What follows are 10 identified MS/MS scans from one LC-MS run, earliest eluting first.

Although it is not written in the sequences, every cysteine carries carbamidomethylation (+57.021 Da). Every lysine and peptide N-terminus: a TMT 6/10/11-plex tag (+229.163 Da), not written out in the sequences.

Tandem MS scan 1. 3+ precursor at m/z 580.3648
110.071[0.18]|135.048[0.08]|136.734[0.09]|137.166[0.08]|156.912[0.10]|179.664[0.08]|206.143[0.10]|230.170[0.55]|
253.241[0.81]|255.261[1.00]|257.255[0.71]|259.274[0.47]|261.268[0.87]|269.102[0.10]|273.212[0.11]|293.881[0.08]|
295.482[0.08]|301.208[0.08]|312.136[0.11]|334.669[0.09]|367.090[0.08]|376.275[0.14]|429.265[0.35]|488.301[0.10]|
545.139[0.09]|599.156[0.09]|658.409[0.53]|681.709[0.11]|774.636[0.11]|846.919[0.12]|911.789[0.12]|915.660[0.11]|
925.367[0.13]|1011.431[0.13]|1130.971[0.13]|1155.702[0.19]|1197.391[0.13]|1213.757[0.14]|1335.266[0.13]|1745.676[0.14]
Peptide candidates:
  AQPPTKPGQK	99%
Modified residues: only the fixed ones
Chemical formula: C70[13C]12H138N17[15N]3O20
Error: +0.9 ppm
Intensity explained: 21%
Protein's organism: Mytilus galloprovincialis
Assignments:
- 230.170: cleaved tag
- 273.212: a1+
- 301.208: b1+
- 376.275: y1+
- 429.265: b2+
- 658.409: y4+
- 1213.757: y7+

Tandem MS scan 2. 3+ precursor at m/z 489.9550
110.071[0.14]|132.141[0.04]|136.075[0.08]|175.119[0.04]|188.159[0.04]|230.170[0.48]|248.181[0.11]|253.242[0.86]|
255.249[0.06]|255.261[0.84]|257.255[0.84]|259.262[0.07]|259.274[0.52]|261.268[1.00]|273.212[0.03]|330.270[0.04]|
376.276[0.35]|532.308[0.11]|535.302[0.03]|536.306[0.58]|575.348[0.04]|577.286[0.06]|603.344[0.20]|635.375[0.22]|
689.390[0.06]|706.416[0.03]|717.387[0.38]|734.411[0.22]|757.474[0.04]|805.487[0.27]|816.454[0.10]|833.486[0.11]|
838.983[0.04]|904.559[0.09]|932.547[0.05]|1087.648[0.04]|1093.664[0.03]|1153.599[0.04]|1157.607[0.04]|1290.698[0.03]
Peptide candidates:
  RYANVVCK	99%
Modified residues: only the fixed ones
Chemical formula: C59[13C]8H112N16[15N]2O16S
Error: -0.1 ppm
Intensity explained: 39%
Protein's organism: Mytilus galloprovincialis
Assignments:
- 136.075: Y immonium
- 230.170: cleaved tag
- 376.276: y1+
- 532.308: b2-NH3+
- 536.306: y2+
- 603.344: b3-NH3+
- 635.375: y3+
- 706.416: a4+
- 717.387: b4-NH3+
- 734.411: b4+
- 805.487: a5+
- 816.454: b5-NH3+
- 833.486: b5+
- 904.559: a6+
- 932.547: b6+

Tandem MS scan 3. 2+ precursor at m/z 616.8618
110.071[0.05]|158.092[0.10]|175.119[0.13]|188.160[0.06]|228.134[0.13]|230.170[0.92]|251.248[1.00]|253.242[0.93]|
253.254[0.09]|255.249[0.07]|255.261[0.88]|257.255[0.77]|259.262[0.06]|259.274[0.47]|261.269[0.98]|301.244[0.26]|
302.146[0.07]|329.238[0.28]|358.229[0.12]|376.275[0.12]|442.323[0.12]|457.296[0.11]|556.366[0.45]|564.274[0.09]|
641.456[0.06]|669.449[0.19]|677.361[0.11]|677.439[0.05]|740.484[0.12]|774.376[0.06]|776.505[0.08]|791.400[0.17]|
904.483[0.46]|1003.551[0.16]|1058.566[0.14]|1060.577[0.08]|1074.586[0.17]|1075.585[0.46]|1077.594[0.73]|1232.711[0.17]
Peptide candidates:
  VLNIASSSGR	99%
Modified residues: only the fixed ones
Chemical formula: C49[13C]4H94N15[15N]O17
Error: +0.2 ppm
Intensity explained: 33%
Protein's organism: Mytilus galloprovincialis
Assignments:
- 158.092: y1-NH3+
- 175.119: y1+
- 230.170: cleaved tag
- 301.244: a1+
- 302.146: y3-NH3+
- 329.238: b1+
- 442.323: b2+
- 556.366: b3+
- 564.274: y6+
- 641.456: a4+
- 669.449: b4+
- 677.361: y7+
- 740.484: b5+
- 774.376: y8-NH3+
- 791.400: y8+
- 904.483: y9+
- 1232.711: parent+

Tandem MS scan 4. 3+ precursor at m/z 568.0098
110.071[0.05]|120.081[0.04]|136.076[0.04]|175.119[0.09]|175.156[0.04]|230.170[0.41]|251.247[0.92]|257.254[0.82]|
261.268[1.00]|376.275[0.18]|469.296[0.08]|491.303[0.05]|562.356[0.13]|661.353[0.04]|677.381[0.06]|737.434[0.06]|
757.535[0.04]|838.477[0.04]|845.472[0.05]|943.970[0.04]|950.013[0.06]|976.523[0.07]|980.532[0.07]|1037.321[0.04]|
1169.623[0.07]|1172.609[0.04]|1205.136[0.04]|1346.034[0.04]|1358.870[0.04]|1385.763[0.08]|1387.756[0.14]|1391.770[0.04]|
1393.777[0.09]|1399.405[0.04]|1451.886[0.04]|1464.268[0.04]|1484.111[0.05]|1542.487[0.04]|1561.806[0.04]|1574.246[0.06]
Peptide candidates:
  NKYTFVDK	90%
Modified residues: only the fixed ones
Chemical formula: C71[13C]12H131N14[15N]3O20
Error: +0.3 ppm
Intensity explained: 15%
Assignments:
- 120.081: F immonium
- 136.076: Y immonium
- 230.170: cleaved tag
- 376.275: y1+
- 491.303: y2+
- 737.434: y4+
- 838.477: y5+

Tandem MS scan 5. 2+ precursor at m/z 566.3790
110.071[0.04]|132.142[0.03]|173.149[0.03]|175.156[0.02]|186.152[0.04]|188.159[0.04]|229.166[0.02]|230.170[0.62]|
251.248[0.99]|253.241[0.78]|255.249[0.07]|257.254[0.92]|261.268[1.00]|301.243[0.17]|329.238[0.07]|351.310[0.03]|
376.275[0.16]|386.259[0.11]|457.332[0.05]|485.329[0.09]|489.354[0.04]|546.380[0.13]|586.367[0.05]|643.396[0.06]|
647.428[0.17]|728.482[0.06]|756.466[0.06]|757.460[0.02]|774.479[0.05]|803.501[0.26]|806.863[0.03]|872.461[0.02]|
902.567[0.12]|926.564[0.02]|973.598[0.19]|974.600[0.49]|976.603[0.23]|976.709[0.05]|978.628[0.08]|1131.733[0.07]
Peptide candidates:
  VGVTGLK	99%
Modified residues: only the fixed ones
Chemical formula: C46[13C]8H96N10[15N]2O13
Error: +0.5 ppm
Intensity explained: 23%
Protein's organism: Mytilus galloprovincialis
Assignments:
- 230.170: cleaved tag
- 301.243: a1+
- 329.238: b1+
- 376.275: y1+
- 386.259: b2+
- 457.332: a3+
- 485.329: b3+
- 489.354: y2+
- 546.380: y3+
- 643.396: b5+
- 647.428: y4+
- 728.482: y5-H2O+

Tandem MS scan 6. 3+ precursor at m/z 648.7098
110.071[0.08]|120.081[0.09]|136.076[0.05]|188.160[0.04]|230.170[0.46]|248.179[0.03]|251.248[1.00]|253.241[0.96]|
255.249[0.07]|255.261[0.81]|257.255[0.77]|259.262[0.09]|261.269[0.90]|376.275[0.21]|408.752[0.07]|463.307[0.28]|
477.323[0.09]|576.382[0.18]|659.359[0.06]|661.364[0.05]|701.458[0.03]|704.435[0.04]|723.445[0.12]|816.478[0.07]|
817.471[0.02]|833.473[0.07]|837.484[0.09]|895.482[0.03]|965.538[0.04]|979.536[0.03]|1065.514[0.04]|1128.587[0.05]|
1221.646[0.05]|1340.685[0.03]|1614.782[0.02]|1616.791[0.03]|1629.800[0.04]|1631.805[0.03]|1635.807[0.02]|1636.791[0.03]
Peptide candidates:
  KNDYQNFLSK	90%
Modified residues: only the fixed ones
Chemical formula: C80[13C]12H145N18[15N]3O24
Error: -0.5 ppm
Intensity explained: 25%
Protein's organism: Mytilus galloprovincialis
Assignments:
- 120.081: F immonium
- 136.076: Y immonium
- 230.170: cleaved tag
- 376.275: y1+
- 408.752: b3++
- 463.307: y2+
- 576.382: y3+
- 701.458: b2+
- 723.445: y4+
- 816.478: b3+
- 837.484: y5+
- 965.538: y6+
- 979.536: b4+
- 1221.646: b6+
- 1340.685: y9-NH3+

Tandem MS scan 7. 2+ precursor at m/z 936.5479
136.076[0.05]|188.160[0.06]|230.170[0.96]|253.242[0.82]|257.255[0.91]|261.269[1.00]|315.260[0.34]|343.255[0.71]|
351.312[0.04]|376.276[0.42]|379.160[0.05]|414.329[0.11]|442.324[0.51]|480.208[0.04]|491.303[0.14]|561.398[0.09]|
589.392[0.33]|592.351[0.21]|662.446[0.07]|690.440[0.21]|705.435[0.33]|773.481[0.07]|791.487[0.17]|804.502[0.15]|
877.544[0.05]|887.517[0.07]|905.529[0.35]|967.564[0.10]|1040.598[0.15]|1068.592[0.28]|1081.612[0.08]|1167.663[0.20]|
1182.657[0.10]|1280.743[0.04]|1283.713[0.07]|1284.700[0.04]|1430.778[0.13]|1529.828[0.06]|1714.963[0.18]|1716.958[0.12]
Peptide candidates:
  LVFTTNYVLTDK	99%
Modified residues: only the fixed ones
Chemical formula: C82[13C]8H144N16[15N]2O24
Error: +0.1 ppm
Intensity explained: 67%
Assignments:
- 136.076: Y immonium
- 230.170: cleaved tag
- 315.260: a1+
- 343.255: b1+
- 376.276: y1+
- 379.160: internal-TNY
- 414.329: a2+
- 442.324: b2+
- 480.208: internal-TTNY
- 491.303: y2+
- 561.398: a3+
- 589.392: b3+
- 592.351: y3+
- 662.446: a4+
- 690.440: b4+
- 705.435: y4+
- 773.481: b5-H2O+
- 791.487: b5+
- 804.502: y5+
- 887.517: b6-H2O+
- 905.529: b6+
- 967.564: y6+
- 1040.598: a7+
- 1068.592: b7+
- 1081.612: y7+
- 1167.663: b8+
- 1182.657: y8+
- 1280.743: b9+
- 1283.713: y9+
- 1430.778: y10+

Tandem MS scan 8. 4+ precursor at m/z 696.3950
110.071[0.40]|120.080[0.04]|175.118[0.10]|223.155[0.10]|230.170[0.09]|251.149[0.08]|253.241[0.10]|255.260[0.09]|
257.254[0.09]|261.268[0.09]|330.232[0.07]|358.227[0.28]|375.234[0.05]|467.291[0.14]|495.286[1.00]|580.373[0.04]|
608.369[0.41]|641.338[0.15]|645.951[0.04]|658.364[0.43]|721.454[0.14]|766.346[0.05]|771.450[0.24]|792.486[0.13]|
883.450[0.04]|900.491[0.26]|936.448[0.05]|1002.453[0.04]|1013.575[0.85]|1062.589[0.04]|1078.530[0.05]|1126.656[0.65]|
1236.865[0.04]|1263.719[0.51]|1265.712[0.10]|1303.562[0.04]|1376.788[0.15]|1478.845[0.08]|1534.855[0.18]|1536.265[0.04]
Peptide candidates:
  QHLLAVGDNAGTLHILEIPWSLR	99%
Modified residues: only the fixed ones
Chemical formula: C124[13C]4H205N34[15N]O34
Error: +0.6 ppm
Intensity explained: 86%
Protein's organism: Mytilus galloprovincialis
Assignments:
- 110.071: H immonium
- 175.118: y1+
- 223.155: internal-HL-CO
- 230.170: cleaved tag
- 251.149: internal-HL
- 330.232: a1+
- 358.227: b1+
- 375.234: y3+
- 467.291: a2+
- 495.286: b2+
- 580.373: a3+
- 608.369: b3+
- 641.338: y5-NH3+
- 658.364: y5+
- 721.454: b4+
- 771.450: y6+
- 792.486: b5+
- 900.491: y7+
- 1013.575: y8+
- 1126.656: y9+
- 1263.719: y10+
- 1376.788: y11+
- 1534.855: y13+

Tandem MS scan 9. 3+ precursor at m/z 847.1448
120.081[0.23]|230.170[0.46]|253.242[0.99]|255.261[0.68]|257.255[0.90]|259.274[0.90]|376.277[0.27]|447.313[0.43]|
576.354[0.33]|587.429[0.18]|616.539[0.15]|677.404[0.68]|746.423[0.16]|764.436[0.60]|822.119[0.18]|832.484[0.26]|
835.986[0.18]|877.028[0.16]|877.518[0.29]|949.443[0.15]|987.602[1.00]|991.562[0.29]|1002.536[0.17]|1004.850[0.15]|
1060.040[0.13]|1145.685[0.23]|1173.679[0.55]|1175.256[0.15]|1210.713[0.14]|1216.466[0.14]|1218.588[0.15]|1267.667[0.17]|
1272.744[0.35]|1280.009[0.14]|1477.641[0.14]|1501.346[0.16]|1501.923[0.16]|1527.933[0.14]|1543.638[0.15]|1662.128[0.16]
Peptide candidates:
  KWVDWVFENLSTEAK	99%
Modified residues: only the fixed ones
Chemical formula: C111[13C]12H186N23[15N]3O31
Error: +1.4 ppm
Intensity explained: 48%
Assignments:
- 120.081: F immonium
- 230.170: cleaved tag
- 376.277: y1+
- 447.313: y2+
- 576.354: y3+
- 587.429: b1+
- 677.404: y4+
- 746.423: y5-H2O+
- 764.436: y5+
- 877.518: y6+
- 987.602: b4+
- 991.562: y7+
- 1145.685: a5+
- 1173.679: b5+
- 1267.667: y9+
- 1272.744: b6+

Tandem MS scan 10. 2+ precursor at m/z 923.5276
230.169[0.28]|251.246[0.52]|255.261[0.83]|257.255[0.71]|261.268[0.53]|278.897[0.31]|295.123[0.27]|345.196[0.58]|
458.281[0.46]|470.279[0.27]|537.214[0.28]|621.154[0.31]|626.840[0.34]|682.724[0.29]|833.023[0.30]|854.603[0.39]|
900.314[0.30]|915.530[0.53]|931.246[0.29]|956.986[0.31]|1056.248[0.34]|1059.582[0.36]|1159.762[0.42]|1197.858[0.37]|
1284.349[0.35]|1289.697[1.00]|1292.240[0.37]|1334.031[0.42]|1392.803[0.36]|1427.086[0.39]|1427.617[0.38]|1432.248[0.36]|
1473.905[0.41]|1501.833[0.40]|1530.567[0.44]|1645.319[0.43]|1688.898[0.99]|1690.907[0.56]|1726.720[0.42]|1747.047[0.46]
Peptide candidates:
  DLVSSLASGLLTIGDR	90%
Modified residues: only the fixed ones
Chemical formula: C77[13C]4H141N20[15N]O27
Error: -0.2 ppm
Intensity explained: 21%
Protein's organism: Mytilus galloprovincialis
Assignments:
- 230.169: cleaved tag
- 345.196: b1+
- 458.281: b2+
- 915.530: b7+
- 1059.582: b9+
- 1289.697: y13+
- 1501.833: y15+

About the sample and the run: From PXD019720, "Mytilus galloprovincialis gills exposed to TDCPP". Organism of origin: Mytilus galloprovincialis. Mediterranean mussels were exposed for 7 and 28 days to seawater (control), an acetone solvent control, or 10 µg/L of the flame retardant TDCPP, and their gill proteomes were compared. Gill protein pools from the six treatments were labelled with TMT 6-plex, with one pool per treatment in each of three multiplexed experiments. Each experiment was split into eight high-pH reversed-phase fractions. Sample details: run type: fraction series; material: gills; mixed conditions: control, solvent control (acetone) and TDCPP 10 µg/L at 7 and 28 days; extract: high pH reversed-phase peptide fraction; fraction: fraction 7. Enzyme used for proteolysis: trypsin. Acquisition was done on LTQ Orbitrap Elite.